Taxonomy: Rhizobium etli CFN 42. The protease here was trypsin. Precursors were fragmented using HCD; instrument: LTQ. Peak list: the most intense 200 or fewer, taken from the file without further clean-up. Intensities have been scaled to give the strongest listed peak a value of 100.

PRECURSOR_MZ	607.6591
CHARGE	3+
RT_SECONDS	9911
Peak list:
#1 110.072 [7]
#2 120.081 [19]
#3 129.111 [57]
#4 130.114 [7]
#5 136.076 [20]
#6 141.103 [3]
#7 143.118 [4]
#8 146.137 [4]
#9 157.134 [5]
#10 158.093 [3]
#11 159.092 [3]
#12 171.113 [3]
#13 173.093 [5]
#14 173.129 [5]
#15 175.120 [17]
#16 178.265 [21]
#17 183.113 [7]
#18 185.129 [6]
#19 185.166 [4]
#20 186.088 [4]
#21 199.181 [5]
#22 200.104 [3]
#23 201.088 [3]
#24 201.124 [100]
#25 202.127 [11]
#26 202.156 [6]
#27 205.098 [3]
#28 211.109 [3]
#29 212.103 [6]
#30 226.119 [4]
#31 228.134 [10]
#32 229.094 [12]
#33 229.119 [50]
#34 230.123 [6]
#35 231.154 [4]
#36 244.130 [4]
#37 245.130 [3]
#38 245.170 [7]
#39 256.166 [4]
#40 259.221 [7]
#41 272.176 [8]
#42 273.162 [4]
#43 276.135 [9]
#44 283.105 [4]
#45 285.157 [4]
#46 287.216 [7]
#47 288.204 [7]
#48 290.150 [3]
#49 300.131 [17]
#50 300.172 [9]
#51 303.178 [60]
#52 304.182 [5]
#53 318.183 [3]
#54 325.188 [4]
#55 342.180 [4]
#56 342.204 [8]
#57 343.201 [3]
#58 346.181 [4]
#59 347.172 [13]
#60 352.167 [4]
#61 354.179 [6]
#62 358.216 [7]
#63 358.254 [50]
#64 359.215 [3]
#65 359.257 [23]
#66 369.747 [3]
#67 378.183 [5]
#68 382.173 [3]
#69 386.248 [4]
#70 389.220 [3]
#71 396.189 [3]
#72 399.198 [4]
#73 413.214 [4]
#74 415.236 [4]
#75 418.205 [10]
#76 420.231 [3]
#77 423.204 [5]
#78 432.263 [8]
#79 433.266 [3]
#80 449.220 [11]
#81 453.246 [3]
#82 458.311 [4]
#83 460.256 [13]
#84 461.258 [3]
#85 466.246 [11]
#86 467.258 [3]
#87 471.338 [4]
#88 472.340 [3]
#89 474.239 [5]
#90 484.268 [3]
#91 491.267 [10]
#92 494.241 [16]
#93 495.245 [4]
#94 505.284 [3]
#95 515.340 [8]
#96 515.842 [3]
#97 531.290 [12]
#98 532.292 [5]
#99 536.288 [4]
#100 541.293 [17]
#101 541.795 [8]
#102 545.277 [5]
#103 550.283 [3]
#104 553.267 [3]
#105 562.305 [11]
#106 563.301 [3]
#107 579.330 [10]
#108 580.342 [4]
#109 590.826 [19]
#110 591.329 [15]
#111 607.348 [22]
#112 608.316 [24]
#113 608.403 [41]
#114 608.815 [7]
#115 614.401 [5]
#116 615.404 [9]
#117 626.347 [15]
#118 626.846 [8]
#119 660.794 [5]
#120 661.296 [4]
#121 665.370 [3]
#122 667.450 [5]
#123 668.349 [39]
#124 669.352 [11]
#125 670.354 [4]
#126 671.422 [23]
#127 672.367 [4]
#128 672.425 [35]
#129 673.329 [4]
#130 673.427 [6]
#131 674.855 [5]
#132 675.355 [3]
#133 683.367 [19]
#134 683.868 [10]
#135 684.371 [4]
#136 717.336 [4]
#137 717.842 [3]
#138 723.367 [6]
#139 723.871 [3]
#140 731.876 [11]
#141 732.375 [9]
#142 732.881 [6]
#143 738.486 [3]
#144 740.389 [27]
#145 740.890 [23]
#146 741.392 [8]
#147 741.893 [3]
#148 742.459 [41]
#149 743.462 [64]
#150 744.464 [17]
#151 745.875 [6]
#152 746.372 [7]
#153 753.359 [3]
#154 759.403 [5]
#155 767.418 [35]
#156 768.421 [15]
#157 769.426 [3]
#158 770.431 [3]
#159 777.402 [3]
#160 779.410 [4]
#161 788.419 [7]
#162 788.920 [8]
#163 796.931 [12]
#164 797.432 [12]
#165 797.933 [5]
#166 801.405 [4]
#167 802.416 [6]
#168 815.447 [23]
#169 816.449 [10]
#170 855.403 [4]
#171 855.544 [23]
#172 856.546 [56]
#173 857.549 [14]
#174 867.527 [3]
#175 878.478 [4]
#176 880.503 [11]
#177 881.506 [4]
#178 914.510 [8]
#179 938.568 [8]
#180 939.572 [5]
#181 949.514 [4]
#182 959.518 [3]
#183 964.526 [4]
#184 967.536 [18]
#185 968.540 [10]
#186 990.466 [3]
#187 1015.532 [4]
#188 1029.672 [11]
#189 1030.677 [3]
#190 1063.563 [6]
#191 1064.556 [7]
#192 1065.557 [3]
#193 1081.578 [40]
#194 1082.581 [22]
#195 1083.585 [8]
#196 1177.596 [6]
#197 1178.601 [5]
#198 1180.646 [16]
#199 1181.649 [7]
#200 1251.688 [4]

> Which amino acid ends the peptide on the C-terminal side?
Residue: arginine (R).

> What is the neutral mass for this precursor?
The expression (m/z − 1.00728) × 3 evaluates to 1819.955 Da.

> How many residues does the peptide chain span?
The peptide is 16 residues long.

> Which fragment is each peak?
y1 175.120; y2 303.178; y3 418.205; y4 531.290; y5 668.349; y6 767.418; y7 880.503; y8 967.536; y8^2+ 484.268; y9 1081.578; y9^2+ 541.293; y10 1180.646; y10^2+ 590.826; y11 1251.688; y11^2+ 626.347; y12^2+ 683.367; y14^2+ 796.931; b2 229.119; b3 342.204; b7 740.389; y1-NH3 158.093; y9-H2O 1063.563; y9-NH3 1064.556; y12-NH3^2+ 674.855; y13-NH3^2+ 731.876; y14-NH3^2+ 788.419; b2-H2O 211.109; b5-NH3 553.267; b7-NH3 723.367; a2 201.124; int(AV-CO) 143.118; int(AV) 171.113; int(NA) 186.088; int(LN) 228.134; int(NN) 229.094; int(NAV) 285.157; int(NNA) 300.131; int(LNN) 342.180; int(NNAV) 399.198; int(LNNA) 413.214; int(HLDQ) 494.241; imm. H 110.072; a2 M+1 202.127; b2 M+1 230.123; y2 M+1 304.182; int(HLDQ) M+1 495.245; y4 M+1 532.292; y9^2+ M+1 541.795; y10^2+ M+1 591.329; y11^2+ M+1 626.846; y5 M+1 669.352; y5 M+2 670.354; y12-NH3^2+ M+1 675.355; y12^2+ M+1 683.868; y12^2+ M+2 684.371; y13-NH3^2+ M+1 732.375; y13-NH3^2+ M+2 732.881; b7 M+1 741.392; y6 M+1 768.421; y6 M+2 769.426; y14-NH3^2+ M+1 788.920; y14^2+ M+1 797.432; y14^2+ M+2 797.933; y7 M+1 881.506; y8 M+1 968.540; y9-NH3 M+1 1065.557; y9 M+1 1082.581; y9 M+2 1083.585; y10 M+1 1181.649

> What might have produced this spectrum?
DLLNNAVNSIVHLDQR
Assignment confidence: very strong, 99%

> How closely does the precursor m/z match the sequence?
Error in ppm: +0.8 (calculated m/z 607.6586).

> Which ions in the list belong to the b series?
b2, b3 and b7.

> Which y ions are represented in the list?
y1, y2, y3, y4, y5, y6, y7, y8, y9, y10, y11, y12 and y14.

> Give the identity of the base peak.
m/z 201.124 is due to a2, that is, the first 2 residues (DL), charge 1+, minus CO.